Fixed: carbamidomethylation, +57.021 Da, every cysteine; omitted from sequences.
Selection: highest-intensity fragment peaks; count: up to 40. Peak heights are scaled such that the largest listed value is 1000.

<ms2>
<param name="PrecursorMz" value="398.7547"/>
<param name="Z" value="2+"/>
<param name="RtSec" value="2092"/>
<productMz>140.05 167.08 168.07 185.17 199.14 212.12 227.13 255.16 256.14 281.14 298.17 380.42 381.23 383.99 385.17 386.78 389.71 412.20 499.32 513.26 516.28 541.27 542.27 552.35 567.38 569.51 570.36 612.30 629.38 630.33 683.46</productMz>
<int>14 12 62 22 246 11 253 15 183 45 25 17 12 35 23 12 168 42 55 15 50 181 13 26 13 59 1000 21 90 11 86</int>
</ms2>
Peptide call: ILATSVGK(+8)
Certainty: 99%
Mods: a heavy SILAC label on K8 | Chemical formula: C29[13C]6H65N7[15N]2O11 | Matched intensity: 67% | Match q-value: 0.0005 | Neutral mass: 795.495 Da
Labelled peaks: 199.14 a(2), 212.12 y(2), 227.13 b(2), 298.17 b(3), 389.71 parent-H2O 2+, 499.32 y(5), 552.35 y(6)-H2O, 567.38 b(6)-H2O, 570.36 y(6), 683.46 y(7)

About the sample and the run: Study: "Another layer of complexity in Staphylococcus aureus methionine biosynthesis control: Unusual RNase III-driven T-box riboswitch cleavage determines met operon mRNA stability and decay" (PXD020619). In terms of species, the sample is from Staphylococcus aureus subsp. aureus str. Newman. Enzyme: trypsin. Dissociation method: CID. The fragment scans are low resolution (about ±0.5 m/z).